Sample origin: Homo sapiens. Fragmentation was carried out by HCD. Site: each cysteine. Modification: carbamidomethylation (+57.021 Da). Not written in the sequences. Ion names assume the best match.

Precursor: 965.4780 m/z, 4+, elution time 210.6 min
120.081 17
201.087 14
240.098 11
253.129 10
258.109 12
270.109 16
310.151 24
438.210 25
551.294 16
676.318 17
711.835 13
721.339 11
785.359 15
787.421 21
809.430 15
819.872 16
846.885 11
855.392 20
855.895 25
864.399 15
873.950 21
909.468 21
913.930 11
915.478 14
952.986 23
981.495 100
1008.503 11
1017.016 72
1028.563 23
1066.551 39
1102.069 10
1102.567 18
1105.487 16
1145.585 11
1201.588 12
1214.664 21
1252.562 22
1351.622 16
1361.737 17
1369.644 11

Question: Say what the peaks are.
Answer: y2 (253.129), y3 (310.151), y5 (438.210), y6 (551.294), y8 (787.421), y9 (915.478), y10 (1028.563), y12 (1214.664), y13 (1361.737), y16^2 (809.430), y17^2 (873.950), y18^2 (909.468), y19^2 (952.986), y20^2 (981.495), y21^2 (1017.016), y22^2 (1066.551), y23^2 (1102.069), y24^2 (1145.585), b2 (258.109), b13 (1369.644), b15^2 (785.359), b17^2 (864.399), b18^2 (913.930), y21-NH3^2 (1008.503), y25-NH3^2 (1201.588), b2-H2O (240.098), b11-H2O (1105.487), b12-H2O (1252.562), b13-H2O (1351.622), b13-H2O^2 (676.318), b14-H2O^2 (711.835), b16-H2O^2 (819.872), b17-H2O^2 (855.392), int(AE) (201.087), imm F (120.081), b17-H2O^2 isotope (855.895), y23^2 isotope (1102.567)

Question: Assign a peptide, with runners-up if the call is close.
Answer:
* EQN(deam)GDSLVHAAFVAESAVAGSAEANAFSVLQHVLGAGPH 0.99

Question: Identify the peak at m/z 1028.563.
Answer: The peak at m/z 1028.563 belongs to y10, i.e. the last 10 residues (LQHVLGAGPH), charge 1+.